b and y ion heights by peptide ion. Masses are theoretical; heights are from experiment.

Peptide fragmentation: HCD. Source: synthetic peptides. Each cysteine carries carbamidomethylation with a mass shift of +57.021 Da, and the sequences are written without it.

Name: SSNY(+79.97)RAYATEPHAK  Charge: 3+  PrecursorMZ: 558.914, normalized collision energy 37
> 147.113 8 y1
> 175.071 20 b2
> 218.150 24 y2
> 226.634 3 y4 2+
> 355.209 30 y3
> 380.145 5 b6 2+
> 452.262 100 y4
> 461.676 2 b7 2+
> 572.299 2 y10 2+
> 581.304 8 y5
> 682.352 28 y6
> 688.245 10 b5
> 693.814 10 y11 2+
> 750.835 25 y12 2+
> 753.389 31 y7
> 759.282 15 b6
> 794.351 14 y13 2+
> 916.452 6 y8
> 922.345 10 b7
> 987.489 3 y9
> 993.383 5 b8
> 1223.473 3 b10

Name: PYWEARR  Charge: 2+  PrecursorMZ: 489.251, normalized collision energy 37
> 175.119 100 y1
> 261.123 41 b2
> 331.220 2 y2
> 359.193 20 y5 2+
> 402.257 16 y3
> 440.725 36 y6 2+
> 447.203 8 b3
> 531.300 18 y4
> 576.245 7 b4
> 647.282 2 b5
> 717.379 35 y5
> 803.383 9 b6
> 880.442 19 y6

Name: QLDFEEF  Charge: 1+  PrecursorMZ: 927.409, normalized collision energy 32
> 166.086 32 y1
> 242.150 50 b2
> 357.177 100 b3
> 633.288 16 b5
> 762.330 19 b6

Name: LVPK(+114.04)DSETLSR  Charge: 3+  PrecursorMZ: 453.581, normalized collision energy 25
> 213.160 8 b2
> 262.151 2 y2
> 375.235 3 y3
> 476.283 4 y4
> 525.265 1 y8 2+
> 573.791 100 y9 2+
> 623.325 1 y10 2+
> 807.384 2 y7

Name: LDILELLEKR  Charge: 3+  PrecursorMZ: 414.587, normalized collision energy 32
> 175.119 33 y1
> 229.118 78 b2
> 273.174 5 y4 2+
> 303.214 52 y2
> 329.716 19 y5 2+
> 342.202 18 b3
> 394.237 12 y6 2+
> 432.257 36 y3
> 450.779 45 y7 2+
> 507.321 10 y8 2+
> 545.341 58 y4
> 564.835 11 y9 2+
> 584.329 4 b5
> 658.425 82 y5
> 787.467 100 y6
> 900.551 56 y7

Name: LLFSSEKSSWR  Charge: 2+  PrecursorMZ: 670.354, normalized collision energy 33
> 175.119 47 y1
> 227.175 70 b2
> 361.198 8 y2
> 374.244 8 b3
> 440.220 14 y7 2+
> 448.230 9 y3
> 483.736 41 y8 2+
> 535.262 33 y4
> 557.270 100 y9 2+
> 613.812 40 y10 2+
> 663.357 27 y5
> 792.400 22 y6
> 879.432 42 y7
> 966.464 80 y8
> 1113.532 93 y9

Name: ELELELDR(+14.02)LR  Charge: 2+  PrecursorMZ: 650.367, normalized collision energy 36
> 175.119 76 y1
> 243.134 100 b2
> 288.203 18 y2
> 343.719 53 y5 2+
> 372.177 64 b3
> 408.240 5 y6 2+
> 458.320 61 y3
> 464.782 88 y7 2+
> 485.261 12 b4
> 529.304 30 y8 2+
> 573.347 4 y4
> 585.846 67 y9 2+
> 614.303 10 b5
> 686.431 9 y5
> 815.473 11 y6
> 928.557 10 y7
> 1012.531 16 b8
> 1057.600 9 y8
> 1125.615 18 b9